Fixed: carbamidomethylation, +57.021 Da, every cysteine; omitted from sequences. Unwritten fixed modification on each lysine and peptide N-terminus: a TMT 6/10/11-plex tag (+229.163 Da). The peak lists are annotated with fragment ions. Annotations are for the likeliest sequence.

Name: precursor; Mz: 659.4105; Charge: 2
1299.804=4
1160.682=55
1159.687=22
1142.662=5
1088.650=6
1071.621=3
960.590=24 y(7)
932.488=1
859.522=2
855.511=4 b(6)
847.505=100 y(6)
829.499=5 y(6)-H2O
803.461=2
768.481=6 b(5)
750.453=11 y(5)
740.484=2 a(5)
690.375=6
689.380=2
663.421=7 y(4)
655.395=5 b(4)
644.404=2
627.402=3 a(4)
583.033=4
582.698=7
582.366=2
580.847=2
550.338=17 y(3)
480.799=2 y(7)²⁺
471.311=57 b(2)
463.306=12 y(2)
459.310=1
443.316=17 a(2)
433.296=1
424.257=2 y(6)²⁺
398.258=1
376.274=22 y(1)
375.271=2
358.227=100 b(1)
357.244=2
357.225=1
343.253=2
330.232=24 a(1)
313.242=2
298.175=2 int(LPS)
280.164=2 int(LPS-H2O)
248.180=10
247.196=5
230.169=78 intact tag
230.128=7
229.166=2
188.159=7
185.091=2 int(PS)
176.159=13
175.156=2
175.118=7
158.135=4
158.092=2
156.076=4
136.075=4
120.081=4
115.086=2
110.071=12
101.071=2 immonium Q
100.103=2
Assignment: QLPSLSSK, 99%
Precursor error: -0.4 ppm
Matched intensity: 69%
Cleavages seen: 7 of 7
Protein match: Translation initiation factor eIF2B subunit gamma (NEMVEDRAFT_v1g106663, A7S6S6)
Measured neutral mass: 1316.806 Da

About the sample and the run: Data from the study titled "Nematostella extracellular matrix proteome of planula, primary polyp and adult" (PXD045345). Origin (species): Nematostella vectensis. Recorded for this sample: material: decellularized mesoglea (extracellular matrix). The proteins underwent trypsin digestion. MS used: Q Exactive.